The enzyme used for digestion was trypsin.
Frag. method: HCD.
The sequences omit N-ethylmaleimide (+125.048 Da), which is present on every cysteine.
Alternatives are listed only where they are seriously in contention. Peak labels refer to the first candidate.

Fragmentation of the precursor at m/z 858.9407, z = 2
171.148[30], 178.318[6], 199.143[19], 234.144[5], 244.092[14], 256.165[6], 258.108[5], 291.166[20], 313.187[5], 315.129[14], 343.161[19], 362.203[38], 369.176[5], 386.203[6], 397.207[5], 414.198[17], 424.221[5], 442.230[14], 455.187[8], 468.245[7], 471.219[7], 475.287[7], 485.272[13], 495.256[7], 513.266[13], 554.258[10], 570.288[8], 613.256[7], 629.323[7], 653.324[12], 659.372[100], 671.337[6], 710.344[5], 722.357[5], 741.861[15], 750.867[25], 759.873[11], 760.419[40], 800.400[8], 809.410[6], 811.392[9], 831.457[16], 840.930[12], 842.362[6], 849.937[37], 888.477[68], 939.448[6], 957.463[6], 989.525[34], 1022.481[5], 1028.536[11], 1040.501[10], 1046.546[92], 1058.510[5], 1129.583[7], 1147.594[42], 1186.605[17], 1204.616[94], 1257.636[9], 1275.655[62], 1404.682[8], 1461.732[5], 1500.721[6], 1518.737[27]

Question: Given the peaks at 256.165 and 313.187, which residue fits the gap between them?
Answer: Delta = 57.022; match: glycine (G) (residue mass 57.021).

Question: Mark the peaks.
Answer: y2 +SK 234.144, y3 +G 291.166, y4 +A 362.203, y5 +I 475.287, y7 +PS 659.372, y8 +T 760.419, y9 +A 831.457, y10 +G 888.477, y11 +T 989.525, y12 +G 1046.546, y13 +T 1147.594, y14 +G 1204.616, y15 +A 1275.655, y18 +GGE 1518.737, y18^2+ 759.873, y19^2+ +V 809.410, b2 +VV 199.143, b3 +G 256.165, b4 +G 313.187, b5 +E 442.230, b6 +A 513.266, b7 +G 570.288, b8 +T 671.337, b12 957.463, b13 +T 1058.510, y12-H2O 1028.536, y13-H2O 1129.583, y14-H2O 1186.605, y15-H2O 1257.636, y15-H2O^2+ 629.323, y17-H2O^2+ 722.357, y18-H2O 1500.721, y18-H2O^2+ 750.867, y19-H2O^2+ 800.400, b5-H2O 424.221, b6-H2O 495.256, b8-H2O 653.324, b9-H2O 710.344, b10-H2O 811.392, b12-H2O 939.448, b13-H2O 1040.501, a2 171.148, a6 485.272, precursor-H2O^2+ 849.937, int GGE 244.092, int GEA 258.108, int GGEA 315.129, int VGGE 343.161

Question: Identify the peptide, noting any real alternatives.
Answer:
1) VVGGEAGTGTGATPSIAGSK | firm

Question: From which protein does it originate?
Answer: FGENESH: predicted gene_29.1 protein (FGENESH: predicted gene_29.1, A0A0K3CWE4, Rhodotorula toruloides), residues 13 to 32; number of other genes with the same peptide: 2.

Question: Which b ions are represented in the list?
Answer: b2, b3, b4, b5, b6, b7, b8, b12 and b13.

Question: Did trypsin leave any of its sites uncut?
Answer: None.

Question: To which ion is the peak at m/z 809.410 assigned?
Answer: The peak at m/z 809.410 is y19^2+: the last 19 residues (VGGEAGTGTGATPSIAGSK), charge 2+.